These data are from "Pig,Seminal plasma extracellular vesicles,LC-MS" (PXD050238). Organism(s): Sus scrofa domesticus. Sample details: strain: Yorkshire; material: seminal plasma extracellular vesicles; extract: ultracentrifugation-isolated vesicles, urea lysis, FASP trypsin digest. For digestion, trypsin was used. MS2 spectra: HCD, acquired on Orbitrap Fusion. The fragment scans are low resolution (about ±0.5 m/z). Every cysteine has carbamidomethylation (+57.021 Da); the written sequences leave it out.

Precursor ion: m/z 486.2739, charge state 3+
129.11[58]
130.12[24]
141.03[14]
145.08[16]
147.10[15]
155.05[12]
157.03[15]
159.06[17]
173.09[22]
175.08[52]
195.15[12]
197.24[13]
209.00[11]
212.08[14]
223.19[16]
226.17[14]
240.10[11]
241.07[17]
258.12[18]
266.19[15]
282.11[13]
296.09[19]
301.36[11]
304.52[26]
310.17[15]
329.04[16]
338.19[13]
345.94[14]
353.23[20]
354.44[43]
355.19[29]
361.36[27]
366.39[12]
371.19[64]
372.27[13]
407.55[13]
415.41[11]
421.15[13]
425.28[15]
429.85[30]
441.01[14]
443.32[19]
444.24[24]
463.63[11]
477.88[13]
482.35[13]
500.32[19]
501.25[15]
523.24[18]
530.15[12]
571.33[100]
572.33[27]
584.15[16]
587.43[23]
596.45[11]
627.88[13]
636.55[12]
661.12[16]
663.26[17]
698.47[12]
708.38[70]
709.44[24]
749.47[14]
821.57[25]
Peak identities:
y1+ +R 175.08
y3+ +PV 371.19
y4+ +E 500.32
y5+ +A 571.33
y6+ +H 708.38
y6++ 354.44
y10++ 596.45
b2+ +HK 266.19
b4+ +EQ 523.24
b6+ +LL 749.47
y3-H2O+ 353.23
y3+ iso1 372.27
y5+ iso1 572.33
y6+ iso1 709.44
Hits: {"HKEQLLHAEPVR": "99%"}
Modified residues: none
Chemical formula: C64H105N21O18
Monoisotopic mass: 1455.7946 Da
Error: +3.6 ppm
Matched intensity: 36%